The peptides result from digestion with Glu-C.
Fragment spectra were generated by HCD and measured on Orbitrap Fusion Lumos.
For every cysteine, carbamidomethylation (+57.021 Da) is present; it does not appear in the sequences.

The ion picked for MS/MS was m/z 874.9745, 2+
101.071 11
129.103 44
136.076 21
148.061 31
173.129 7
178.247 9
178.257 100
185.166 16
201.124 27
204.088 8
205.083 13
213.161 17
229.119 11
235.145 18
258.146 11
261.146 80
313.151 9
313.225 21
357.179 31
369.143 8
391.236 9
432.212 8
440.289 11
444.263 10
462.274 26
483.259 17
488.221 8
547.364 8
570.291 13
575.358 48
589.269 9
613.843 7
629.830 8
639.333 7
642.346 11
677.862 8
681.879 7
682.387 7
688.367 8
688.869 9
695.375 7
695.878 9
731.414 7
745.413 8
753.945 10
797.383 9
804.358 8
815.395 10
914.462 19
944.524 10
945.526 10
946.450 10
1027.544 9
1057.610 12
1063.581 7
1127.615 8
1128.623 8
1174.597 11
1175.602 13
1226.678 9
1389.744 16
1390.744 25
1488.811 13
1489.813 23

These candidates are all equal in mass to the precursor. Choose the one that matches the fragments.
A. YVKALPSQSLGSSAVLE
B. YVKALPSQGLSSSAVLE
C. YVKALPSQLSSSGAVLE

It is B, YVKALPSQGLSSSAVLE. Matches (b and y ions) = 9 for A, 11 for B and 9 for C.

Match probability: 99%
Fragment ions:
101.071 → immonium Q
136.076 → immonium Y
148.061 → y1
235.145 → a2
258.146 → internal GLS
261.146 → y2
313.151 → internal PSQ
313.225 → internal KAL
391.236 → b3
444.263 → b4-H2O
462.274 → b4
483.259 → internal PSQGL
547.364 → a5
570.291 → internal PSQGLS
575.358 → b5
695.375 → b14^2+
695.878 → b14^2+ 13C
944.524 → b9
945.526 → b9 13C
1057.610 → b10
1127.615 → b11-NH3
1128.623 → b11-NH3 13C
1174.597 → y12
1175.602 → y12 13C
1389.744 → b14
1390.744 → b14 13C
1488.811 → b15
1489.813 → b15 13C